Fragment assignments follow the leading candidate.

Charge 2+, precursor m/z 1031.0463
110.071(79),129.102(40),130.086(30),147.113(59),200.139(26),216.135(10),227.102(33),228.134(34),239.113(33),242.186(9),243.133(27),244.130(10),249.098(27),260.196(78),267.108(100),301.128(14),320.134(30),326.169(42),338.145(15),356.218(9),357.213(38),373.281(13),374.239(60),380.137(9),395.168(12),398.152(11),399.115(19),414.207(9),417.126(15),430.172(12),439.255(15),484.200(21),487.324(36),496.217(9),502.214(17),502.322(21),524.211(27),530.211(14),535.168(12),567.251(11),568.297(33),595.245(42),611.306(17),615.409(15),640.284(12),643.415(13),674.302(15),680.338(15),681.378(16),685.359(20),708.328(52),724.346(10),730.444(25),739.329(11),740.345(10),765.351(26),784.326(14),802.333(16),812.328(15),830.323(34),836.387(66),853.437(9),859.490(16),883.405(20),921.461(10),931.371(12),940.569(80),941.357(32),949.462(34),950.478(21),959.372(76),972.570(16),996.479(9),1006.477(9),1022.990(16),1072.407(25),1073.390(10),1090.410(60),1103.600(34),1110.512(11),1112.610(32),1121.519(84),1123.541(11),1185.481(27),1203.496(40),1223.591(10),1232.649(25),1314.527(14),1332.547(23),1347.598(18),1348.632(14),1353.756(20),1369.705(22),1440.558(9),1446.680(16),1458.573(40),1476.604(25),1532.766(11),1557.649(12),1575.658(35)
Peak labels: 110.07 is imm(H); 129.10 is y1-H2O; 130.09 is y1-NH3; 147.11 is y1; 227.10 is internal-PE; 239.11 is a2; 242.19 is y2-H2O; 243.13 is internal-LE; 249.10 is b2-H2O; 260.20 is y2; 267.11 is b2; 320.13 is b3-H2O; 326.17 is internal-PEV; 338.15 is b3; 356.22 is internal-LEI; 373.28 is y3; 395.17 is b4; 439.26 is internal-PEVL; 496.22 is a5; 502.32 is y4; 524.21 is b5; 567.25 is a6; 568.30 is internal-PEVLE; 595.25 is b6; 615.41 is y5; 674.30 is b14(2+); 680.34 is a7; 681.38 is internal-PEVLEI; 708.33 is b7; 765.35 is b8; 836.39 is b9; 940.57 is y8; 949.46 is b10; 1112.61 is y10; 1121.52 is b12; 1347.60 is b14; 1353.76 is y13; 1446.68 is b15
Top hit: HEAGEALGAIGDPEVLEILK (very high)
Elemental formula: C91H149N23O31 | Share of listed intensity explained: 50% | Bonds covered: 16 of 19 | Order not shown by the fragments: H1-E2, G11-D12, P13-E14

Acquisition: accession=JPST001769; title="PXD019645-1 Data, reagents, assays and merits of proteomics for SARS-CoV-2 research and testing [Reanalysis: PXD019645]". Cleavage enzyme: trypsin. Acquisition instrument: Orbitrap Fusion Lumos.